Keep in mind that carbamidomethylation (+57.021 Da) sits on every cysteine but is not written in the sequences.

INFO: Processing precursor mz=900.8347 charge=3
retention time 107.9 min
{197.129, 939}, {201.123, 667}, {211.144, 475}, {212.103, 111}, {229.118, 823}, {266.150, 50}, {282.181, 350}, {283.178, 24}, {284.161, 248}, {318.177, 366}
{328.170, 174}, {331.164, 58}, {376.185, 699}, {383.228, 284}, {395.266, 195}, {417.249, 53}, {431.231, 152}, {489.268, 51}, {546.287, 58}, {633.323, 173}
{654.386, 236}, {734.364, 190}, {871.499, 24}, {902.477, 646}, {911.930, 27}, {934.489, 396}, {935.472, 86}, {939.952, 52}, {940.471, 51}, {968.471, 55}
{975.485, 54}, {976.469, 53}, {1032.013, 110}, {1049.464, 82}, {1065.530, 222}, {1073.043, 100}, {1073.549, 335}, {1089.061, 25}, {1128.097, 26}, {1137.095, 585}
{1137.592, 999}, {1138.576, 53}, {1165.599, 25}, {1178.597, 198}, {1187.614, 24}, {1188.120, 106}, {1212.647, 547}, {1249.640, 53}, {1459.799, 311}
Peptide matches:
1. DLFLPSVVSLAVPLALMSLTSEVNGK	firm, 99%
Theoretical neutral mass: 2699.4819 Da
Precursor mass error: +0.1 ppm
Explained intensity: 47%
Backbone bonds with an ion: 14 of 25
Neutral mass: 2699.482 Da
Peaks accounted for: 201.12 a(2), 229.12 b(2), 266.15 int(PSV-H2O), 282.18 int(PLA), 284.16 int(PSV), 318.18 y(3), 376.19 b(3), 383.23 int(PSVV), 395.27 int(PLAL), 417.25 y(4), 489.27 b(4), 546.29 y(5), 633.32 y(6), 734.36 y(7), 871.50 b(8), 934.49 y(9), 1065.53 y(10), 1178.60 y(11), 1249.64 y(12), 1459.80 y(14)

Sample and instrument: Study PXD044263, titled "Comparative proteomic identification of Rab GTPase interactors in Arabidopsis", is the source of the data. Sample: Arabidopsis thaliana. Recorded for this sample: strain: Col-0; material: roots; treatment: naphthyl acetic acid; dose: 5 µM; time: 3 days after treatment (17 days growth); medium: 0.3x Murashige and Skoog, 1% sucrose, liquid; extract: anti-GFP co-immunoprecipitation of crosslinked microsomes. The sample was digested using trypsin. What were the spectra measured on? Q Exactive.